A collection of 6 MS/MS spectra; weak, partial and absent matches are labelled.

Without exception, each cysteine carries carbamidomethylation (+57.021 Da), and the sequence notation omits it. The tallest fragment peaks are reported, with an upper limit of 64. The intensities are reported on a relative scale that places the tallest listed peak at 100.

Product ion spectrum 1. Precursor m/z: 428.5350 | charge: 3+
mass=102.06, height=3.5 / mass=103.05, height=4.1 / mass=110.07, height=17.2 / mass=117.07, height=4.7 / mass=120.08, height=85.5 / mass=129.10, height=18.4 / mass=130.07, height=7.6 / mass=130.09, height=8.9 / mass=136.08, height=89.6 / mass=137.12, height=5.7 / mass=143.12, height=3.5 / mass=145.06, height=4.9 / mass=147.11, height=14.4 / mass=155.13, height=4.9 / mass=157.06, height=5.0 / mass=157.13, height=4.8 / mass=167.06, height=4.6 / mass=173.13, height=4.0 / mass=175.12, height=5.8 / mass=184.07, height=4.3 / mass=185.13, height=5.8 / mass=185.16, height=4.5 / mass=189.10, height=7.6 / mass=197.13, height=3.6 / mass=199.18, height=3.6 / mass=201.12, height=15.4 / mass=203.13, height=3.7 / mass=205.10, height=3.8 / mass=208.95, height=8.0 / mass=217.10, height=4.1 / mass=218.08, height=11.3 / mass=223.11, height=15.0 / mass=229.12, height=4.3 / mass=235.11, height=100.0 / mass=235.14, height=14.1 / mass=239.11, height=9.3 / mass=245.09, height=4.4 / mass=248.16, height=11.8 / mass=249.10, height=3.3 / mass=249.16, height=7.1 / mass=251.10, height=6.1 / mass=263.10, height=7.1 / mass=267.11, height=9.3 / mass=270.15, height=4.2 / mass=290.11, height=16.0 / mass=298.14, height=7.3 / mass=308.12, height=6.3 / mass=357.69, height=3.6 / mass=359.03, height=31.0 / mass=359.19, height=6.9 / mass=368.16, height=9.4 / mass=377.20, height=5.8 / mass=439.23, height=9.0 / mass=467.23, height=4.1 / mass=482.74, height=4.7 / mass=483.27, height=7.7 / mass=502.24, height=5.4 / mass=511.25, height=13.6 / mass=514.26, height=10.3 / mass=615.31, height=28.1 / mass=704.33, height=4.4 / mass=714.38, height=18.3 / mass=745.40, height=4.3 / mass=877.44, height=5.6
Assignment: N[Deamidated]FGSYVTHETK
Estimated confidence: near certain
Calculated monoisotopic mass: 1282.5830 Da | Residues whose order the peaks leave open: N1-F2
Matched peaks: 147.11 -> y1, 248.16 -> y2, 377.20 -> y3, 189.10 -> y3++, 514.26 -> y4, 615.31 -> y5, 714.38 -> y6, 357.69 -> y6++, 877.44 -> y7, 439.23 -> y7++, 482.74 -> y8++, 511.25 -> y9++, 263.10 -> b2, 129.10 -> y1-H2O, 130.09 -> y1-NH3, 359.19 -> y3-H2O, 502.24 -> y9-H2O++, 245.09 -> b2-H2O, 235.11 -> a2, 117.07 -> internal-GS-CO, 145.06 -> internal-GS, 173.13 -> internal-VT-CO, 201.12 -> internal-VT, 205.10 -> internal-FG, 223.11 -> internal-SY-CO, 239.11 -> internal-TH, 249.10 -> internal-HE-H2O, 251.10 -> internal-SY, 267.11 -> internal-HE, 290.11 -> internal-GSY-H2O, 308.12 -> internal-GSY, 368.16 -> internal-THE, 467.23 -> internal-VTHE, 102.06 -> imm(E), 110.07 -> imm(H), 120.08 -> imm(F), 136.08 -> imm(Y)

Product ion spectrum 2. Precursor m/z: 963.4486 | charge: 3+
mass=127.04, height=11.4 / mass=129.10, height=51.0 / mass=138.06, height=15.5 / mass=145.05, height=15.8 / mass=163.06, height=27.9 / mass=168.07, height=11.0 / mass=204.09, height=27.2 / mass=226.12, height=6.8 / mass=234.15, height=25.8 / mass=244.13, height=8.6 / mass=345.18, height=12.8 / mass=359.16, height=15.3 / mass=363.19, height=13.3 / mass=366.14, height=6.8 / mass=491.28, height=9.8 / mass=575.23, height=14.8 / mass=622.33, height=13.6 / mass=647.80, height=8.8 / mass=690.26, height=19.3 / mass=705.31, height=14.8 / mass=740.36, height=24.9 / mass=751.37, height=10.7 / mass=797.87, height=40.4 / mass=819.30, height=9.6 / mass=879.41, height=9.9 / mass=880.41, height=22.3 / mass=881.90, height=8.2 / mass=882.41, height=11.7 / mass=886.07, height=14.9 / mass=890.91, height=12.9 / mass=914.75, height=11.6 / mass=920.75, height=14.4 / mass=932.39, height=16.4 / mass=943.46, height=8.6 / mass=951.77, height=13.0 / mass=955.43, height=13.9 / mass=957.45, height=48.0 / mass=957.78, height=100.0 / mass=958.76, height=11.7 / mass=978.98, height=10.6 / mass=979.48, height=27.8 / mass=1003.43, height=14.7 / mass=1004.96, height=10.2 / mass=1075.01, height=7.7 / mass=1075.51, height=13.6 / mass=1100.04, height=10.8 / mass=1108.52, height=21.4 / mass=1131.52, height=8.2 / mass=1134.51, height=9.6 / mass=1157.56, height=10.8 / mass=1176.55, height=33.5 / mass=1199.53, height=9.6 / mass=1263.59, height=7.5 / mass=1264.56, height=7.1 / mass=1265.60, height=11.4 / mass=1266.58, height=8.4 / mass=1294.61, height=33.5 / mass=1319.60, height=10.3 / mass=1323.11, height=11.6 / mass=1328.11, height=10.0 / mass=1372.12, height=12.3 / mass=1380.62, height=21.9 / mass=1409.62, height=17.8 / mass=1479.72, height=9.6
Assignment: KDDTDDEIAKYDGKWEVEEMKESK
Estimated confidence: near certain
Calculated monoisotopic mass: 2887.3069 Da | Protein: Calnexin (CANX, P27824) | Residues: 90-113 | Organism: Homo sapiens | Residues whose order the peaks leave open: T4-D5, Y11-D12, G13-K14, S23-K24
Matched peaks: 234.15 -> y2, 363.19 -> y3, 491.28 -> y4, 622.33 -> y5, 751.37 -> y6, 880.41 -> y7, 979.48 -> y8, 1108.52 -> y9, 1294.61 -> y10, 1479.72 -> y12, 740.36 -> y12++, 879.41 -> y14++, 943.46 -> y15++, 978.98 -> y16++, 1100.04 -> y18++, 1157.56 -> y19++, 1265.60 -> y21++, 1323.11 -> y22++, 882.41 -> y22+++, 1380.62 -> y23++, 920.75 -> y23+++, 244.13 -> b2, 359.16 -> b3, 575.23 -> b5, 690.26 -> b6, 819.30 -> b7, 932.39 -> b8, 1003.43 -> b9, 1131.52 -> b10, 1409.62 -> b12, 705.31 -> b12++, 797.87 -> b14++, 890.91 -> b15++, 955.43 -> b16++, 1004.96 -> b17++, 1199.53 -> b20++, 1263.59 -> b21++, 1328.11 -> b22++, 129.10 -> y1-H2O, 345.18 -> y3-H2O, 1372.12 -> y23-NH3++, 226.12 -> b2-H2O, 881.90 -> b15-H2O++, 1319.60 -> b22-NH3++, 957.78 -> p-NH3+++

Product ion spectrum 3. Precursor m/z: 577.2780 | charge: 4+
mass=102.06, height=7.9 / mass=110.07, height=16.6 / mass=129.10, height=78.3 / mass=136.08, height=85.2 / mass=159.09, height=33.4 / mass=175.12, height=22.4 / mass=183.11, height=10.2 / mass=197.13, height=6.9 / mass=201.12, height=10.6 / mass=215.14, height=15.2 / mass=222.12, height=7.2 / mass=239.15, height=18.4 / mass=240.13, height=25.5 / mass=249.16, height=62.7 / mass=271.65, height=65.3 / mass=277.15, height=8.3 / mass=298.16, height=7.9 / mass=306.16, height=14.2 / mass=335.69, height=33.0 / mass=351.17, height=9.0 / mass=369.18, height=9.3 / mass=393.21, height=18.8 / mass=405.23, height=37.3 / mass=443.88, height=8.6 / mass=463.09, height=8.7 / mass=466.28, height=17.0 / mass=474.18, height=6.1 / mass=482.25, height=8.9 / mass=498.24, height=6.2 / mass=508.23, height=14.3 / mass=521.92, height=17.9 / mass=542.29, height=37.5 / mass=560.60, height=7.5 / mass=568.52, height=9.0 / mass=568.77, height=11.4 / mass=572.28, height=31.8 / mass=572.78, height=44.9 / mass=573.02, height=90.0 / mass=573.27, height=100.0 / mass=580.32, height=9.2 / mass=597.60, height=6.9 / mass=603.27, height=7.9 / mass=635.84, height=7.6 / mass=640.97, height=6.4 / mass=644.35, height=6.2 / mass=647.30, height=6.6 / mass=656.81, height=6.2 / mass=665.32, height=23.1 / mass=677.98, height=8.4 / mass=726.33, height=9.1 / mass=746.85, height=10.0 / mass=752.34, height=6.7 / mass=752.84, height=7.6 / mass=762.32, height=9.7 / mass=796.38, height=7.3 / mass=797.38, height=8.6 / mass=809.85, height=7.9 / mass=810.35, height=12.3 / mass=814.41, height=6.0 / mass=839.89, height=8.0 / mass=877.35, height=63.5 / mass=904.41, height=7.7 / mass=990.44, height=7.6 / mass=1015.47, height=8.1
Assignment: QKELEDAYWKDDDKHVMR
Estimated confidence: near certain
Calculated monoisotopic mass: 2305.0797 Da | Protein: Coiled-coil domain-containing protein 124 (CCDC124, Q96CT7) | Residues: 31-48 | Organism: Homo sapiens | Residues whose order the peaks leave open: Q1-E3
Matched peaks: 175.12 -> y1, 306.16 -> y2, 405.23 -> y3, 542.29 -> y4, 271.65 -> y4++, 335.69 -> y5++, 393.21 -> y6++, 1015.47 -> y8, 508.23 -> y8++, 572.28 -> y9++, 665.32 -> y10++, 443.88 -> y10+++, 746.85 -> y11++, 498.24 -> y11+++, 521.92 -> y12+++, 839.89 -> y13++, 904.41 -> y14++, 603.27 -> y14+++, 640.97 -> y15+++, 656.81 -> y10-NH3++, 239.15 -> b2-H2O, 240.13 -> b2-NH3, 369.18 -> b3-NH3, 726.33 -> b6-NH3, 796.38 -> b7-H2O, 752.34 -> b12-H2O++, 752.84 -> b12-NH3++, 809.85 -> b13-H2O++, 810.35 -> b13-NH3++, 572.78 -> p-H2O++++, 573.02 -> p-NH3++++, 474.18 -> internal-KDDD, 102.06 -> imm(E), 110.07 -> imm(H), 136.08 -> imm(Y), 159.09 -> imm(W), 573.27 -> p-NH3++++ isotope

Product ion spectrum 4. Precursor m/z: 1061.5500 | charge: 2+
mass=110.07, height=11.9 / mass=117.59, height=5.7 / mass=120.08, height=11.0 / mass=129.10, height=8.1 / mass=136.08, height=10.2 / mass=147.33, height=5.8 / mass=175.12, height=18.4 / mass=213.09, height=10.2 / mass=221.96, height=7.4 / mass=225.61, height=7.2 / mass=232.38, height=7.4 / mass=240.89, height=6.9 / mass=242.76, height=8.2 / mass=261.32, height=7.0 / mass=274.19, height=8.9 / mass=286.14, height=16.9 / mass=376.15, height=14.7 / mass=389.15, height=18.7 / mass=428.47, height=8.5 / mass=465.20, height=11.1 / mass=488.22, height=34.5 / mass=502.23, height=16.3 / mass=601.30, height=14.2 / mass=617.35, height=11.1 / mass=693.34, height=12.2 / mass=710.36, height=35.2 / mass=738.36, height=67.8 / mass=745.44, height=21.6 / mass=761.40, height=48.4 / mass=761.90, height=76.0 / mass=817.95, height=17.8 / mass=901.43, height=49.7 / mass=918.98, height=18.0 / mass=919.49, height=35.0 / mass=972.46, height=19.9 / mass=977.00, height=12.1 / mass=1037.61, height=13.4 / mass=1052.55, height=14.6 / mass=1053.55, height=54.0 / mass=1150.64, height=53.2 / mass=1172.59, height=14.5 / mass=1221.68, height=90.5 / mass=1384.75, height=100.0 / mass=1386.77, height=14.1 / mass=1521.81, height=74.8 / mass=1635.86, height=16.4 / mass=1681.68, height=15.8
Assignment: VADMALHYANKYNIMLVR
Estimated confidence: near certain
Calculated monoisotopic mass: 2121.0863 Da | Protein: T-complex protein 1 subunit theta (CCT8, P50990) | Residues: 297-314 | Organism: Homo sapiens | Residues whose order the peaks leave open: V1-D3, M4-A5, N10-Y12, N13-L16
Matched peaks: 175.12 -> y1, 274.19 -> y2, 745.44 -> y6, 1150.64 -> y9, 1221.68 -> y10, 1384.75 -> y11, 1521.81 -> y12, 761.40 -> y12++, 817.95 -> y13++, 918.98 -> y15++, 286.14 -> b3, 488.22 -> b5, 601.30 -> b6, 738.36 -> b7, 901.43 -> b8, 972.46 -> b9, 710.36 -> a7, 1052.55 -> p-H2O++, 389.15 -> internal-ADMA, 110.07 -> imm(H), 136.08 -> imm(Y), 761.90 -> y12++ isotope, 919.49 -> y15++ isotope

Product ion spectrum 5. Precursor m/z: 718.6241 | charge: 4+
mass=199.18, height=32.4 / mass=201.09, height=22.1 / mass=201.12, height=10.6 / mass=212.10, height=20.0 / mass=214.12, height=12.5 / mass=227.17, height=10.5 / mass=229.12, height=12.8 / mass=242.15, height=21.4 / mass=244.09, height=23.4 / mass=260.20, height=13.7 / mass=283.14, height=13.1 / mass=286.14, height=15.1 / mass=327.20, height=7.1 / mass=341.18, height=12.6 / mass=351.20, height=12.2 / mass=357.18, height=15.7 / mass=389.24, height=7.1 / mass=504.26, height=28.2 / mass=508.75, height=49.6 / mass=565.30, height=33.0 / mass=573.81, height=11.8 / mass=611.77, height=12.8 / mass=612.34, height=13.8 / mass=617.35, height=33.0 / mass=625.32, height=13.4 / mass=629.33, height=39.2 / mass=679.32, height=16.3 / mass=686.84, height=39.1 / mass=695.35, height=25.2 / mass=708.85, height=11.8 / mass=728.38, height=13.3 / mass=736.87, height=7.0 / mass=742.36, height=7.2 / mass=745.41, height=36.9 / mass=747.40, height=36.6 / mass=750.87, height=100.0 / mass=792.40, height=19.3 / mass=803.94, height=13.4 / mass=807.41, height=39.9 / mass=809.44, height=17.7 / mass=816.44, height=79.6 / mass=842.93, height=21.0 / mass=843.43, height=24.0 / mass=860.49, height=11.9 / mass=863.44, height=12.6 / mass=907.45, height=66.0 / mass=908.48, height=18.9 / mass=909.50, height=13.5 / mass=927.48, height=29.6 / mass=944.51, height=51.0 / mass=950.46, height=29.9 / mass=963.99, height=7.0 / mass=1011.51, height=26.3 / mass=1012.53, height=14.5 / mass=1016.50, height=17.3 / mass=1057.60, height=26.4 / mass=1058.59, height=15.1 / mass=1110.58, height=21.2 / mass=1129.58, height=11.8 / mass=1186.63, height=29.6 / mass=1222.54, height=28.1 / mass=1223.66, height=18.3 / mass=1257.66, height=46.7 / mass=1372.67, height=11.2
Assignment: RKLDGETTDLQDQIAELQAQIDELK with an M+1 precursor
Estimated confidence: very likely
Calculated monoisotopic mass: 2869.4669 Da | Protein: Myosin-10 (MYH10, P35580) | Residues: 1058-1082 | Organism: Homo sapiens | Residues whose order the peaks leave open: R1-D9, L24-K25
Matched peaks: 260.20 -> y2, 389.24 -> y3, 504.26 -> y4, 617.35 -> y5, 745.41 -> y6, 816.44 -> y7, 944.51 -> y8, 1057.60 -> y9, 1186.63 -> y10, 1016.50 -> b9, 508.75 -> b9++, 1129.58 -> b10, 565.30 -> b10++, 629.33 -> b11++, 1372.67 -> b12, 686.84 -> b12++, 750.87 -> b13++, 807.41 -> b14++, 842.93 -> b15++, 907.45 -> b16++, 963.99 -> b17++, 728.38 -> y6-NH3, 927.48 -> y8-NH3, 341.18 -> b6-H2O++, 742.36 -> b13-NH3++, 201.09 -> internal-AE, 201.12 -> internal-LD-CO, 229.12 -> internal-LD, 242.15 -> internal-LQ, 244.09 -> internal-QD, 286.14 -> internal-LDG, 357.18 -> internal-DLQ

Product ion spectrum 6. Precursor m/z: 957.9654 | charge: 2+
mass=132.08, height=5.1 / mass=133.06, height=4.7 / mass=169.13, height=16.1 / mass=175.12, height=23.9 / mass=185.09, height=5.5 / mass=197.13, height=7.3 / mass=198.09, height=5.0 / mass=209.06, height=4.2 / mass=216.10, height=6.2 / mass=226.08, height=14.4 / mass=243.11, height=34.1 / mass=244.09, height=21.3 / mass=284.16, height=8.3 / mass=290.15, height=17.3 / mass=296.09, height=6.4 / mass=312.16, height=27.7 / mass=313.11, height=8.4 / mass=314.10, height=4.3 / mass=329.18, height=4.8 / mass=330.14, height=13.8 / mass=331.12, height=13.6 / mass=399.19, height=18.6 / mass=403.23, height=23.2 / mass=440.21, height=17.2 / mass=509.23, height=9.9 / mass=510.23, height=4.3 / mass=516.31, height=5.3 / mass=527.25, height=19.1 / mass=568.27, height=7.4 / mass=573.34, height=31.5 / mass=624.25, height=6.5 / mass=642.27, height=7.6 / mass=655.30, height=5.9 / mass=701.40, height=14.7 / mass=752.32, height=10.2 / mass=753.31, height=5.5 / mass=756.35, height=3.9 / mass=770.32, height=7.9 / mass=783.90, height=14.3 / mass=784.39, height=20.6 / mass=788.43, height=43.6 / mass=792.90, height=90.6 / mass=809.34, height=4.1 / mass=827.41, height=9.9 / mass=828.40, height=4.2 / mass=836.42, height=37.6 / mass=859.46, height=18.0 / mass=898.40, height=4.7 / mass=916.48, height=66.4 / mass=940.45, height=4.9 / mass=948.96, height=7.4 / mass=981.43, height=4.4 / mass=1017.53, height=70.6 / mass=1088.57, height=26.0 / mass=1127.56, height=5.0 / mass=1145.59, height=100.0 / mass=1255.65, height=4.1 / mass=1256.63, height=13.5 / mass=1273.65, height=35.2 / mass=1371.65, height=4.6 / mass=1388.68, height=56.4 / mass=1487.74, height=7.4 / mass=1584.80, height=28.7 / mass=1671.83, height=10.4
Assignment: N[Deamidated]QSPVDQGATGASQGLLDR
Estimated confidence: toss-up
Next best: NQ[Deamidated]SPVDQGATGASQGLLDR - long shot
The site of the modification is ambiguous.
Protein: Syndecan-1 (SDC1, P18827) | Residues: 231-249 | Organism: Homo sapiens
Matched peaks for the first candidate: 175.12 -> y1, 290.15 -> y2, 403.23 -> y3, 516.31 -> y4, 573.34 -> y5, 701.40 -> y6, 788.43 -> y7, 859.46 -> y8, 916.48 -> y9, 1017.53 -> y10, 1088.57 -> y11, 1145.59 -> y12, 1273.65 -> y13, 1388.68 -> y14, 1487.74 -> y15, 1584.80 -> y16, 792.90 -> y16++, 1671.83 -> y17, 836.42 -> y17++, 244.09 -> b2, 331.12 -> b3, 527.25 -> b5, 642.27 -> b6, 898.40 -> b9, 1255.65 -> y13-H2O, 1256.63 -> y13-NH3, 1371.65 -> y14-NH3, 783.90 -> y16-H2O++, 784.39 -> y16-NH3++, 827.41 -> y17-H2O++, 226.08 -> b2-H2O, 313.11 -> b3-H2O, 314.10 -> b3-NH3, 509.23 -> b5-H2O, 752.32 -> b7-H2O, 809.34 -> b8-H2O, 981.43 -> b10-H2O, 216.10 -> a2, 948.96 -> p-H2O++, 169.13 -> internal-PV-CO, 185.09 -> internal-SP, 197.13 -> internal-PV, 284.16 -> internal-SPV, 312.16 -> internal-PVD, 399.19 -> internal-SPVD, 440.21 -> internal-PVDQ, 568.27 -> internal-PVDQGA

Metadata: The sample derives from Homo sapiens. Digestion was done with trypsin. These are HCD spectra.